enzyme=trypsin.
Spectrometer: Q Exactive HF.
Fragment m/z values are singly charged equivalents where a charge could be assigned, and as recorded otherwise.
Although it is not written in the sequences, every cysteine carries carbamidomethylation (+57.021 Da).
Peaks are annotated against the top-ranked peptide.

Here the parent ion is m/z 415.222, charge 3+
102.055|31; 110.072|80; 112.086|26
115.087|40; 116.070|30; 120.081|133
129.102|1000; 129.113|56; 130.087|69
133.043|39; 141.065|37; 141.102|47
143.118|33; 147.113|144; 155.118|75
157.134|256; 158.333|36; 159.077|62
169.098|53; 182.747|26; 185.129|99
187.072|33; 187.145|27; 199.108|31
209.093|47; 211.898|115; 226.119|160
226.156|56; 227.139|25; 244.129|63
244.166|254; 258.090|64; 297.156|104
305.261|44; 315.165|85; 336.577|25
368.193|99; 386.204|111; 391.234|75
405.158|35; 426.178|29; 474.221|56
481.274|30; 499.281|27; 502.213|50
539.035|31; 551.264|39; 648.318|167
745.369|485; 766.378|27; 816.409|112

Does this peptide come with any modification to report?
The answer is no.

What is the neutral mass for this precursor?
Computed: 1242.644 Da. Method: (m/z − 1.00728) × 3.

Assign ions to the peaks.
147.113 y1 +K, 244.166 y2 +P, 391.234 y3 +F, 551.264 y4 +C, 648.318 y5 +P, 745.369 y6 +P, 816.409 y7 +A, 185.129 b2 +LA, 499.281 b5 +DKA, 129.102 y1-H2O, 130.087 y1-NH3, 226.156 y2-H2O, 227.139 y2-NH3, 481.274 b5-H2O, 157.134 a2, 315.165 int ADK, 386.204 int ADKA, 405.158 int PCF, 426.178 int APPC, 502.213 int PPCF, 120.081 imm. F, 133.043 imm. C(cam)

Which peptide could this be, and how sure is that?
LADKAPPCFPK
Probability: 99%

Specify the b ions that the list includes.
b2 and b5.